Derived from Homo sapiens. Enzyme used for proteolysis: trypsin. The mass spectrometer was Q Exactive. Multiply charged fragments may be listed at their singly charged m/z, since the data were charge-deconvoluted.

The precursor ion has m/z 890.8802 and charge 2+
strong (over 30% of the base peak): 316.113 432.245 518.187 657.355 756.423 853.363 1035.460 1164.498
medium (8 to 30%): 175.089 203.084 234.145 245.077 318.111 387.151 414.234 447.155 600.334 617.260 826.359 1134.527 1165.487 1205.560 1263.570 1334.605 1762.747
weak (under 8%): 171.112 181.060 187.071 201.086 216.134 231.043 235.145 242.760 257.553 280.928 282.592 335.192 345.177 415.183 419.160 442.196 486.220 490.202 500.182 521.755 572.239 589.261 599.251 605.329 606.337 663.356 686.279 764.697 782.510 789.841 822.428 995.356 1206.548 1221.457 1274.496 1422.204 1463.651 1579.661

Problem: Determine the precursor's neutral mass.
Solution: Applying (m/z − 1.00728) × 2 yields 1779.746 Da.

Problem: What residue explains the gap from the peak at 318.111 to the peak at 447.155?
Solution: The separation is 129.044, consistent with glutamate (E) at residue mass 129.043.

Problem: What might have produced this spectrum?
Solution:
- MADEAVC(+305.07)VGPAPTSK (prob. 90%)

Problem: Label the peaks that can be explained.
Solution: {"234.145": "y2", "335.192": "y3", "432.245": "y4", "600.334": "y6", "657.355": "y7", "756.423": "y8", "1164.498": "y9", "1263.570": "y10", "1334.605": "y11", "1463.651": "y12", "789.841": "y13 2+", "203.084": "b2", "318.111": "b3", "447.155": "b4", "518.187": "b5", "617.260": "b6", "216.134": "y2-H2O", "414.234": "y4-H2O", "500.182": "b5-H2O", "599.251": "b6-H2O", "175.089": "a2", "419.160": "a4", "589.261": "a6", "171.112": "internal AV", "187.071": "internal AD", "201.086": "internal EA", "245.077": "internal DE", "316.113": "internal ADE", "387.151": "internal ADEA", "415.183": "internal DEAV"}

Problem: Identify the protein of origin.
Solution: Propionyl-CoA carboxylase alpha chain, mitochondrial (PCCA, P05165), residues 105 to 119.

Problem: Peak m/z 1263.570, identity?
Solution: At m/z 1263.570: y10, corresponding to the last 10 residues (VCVGPAPTSK), charge 1+.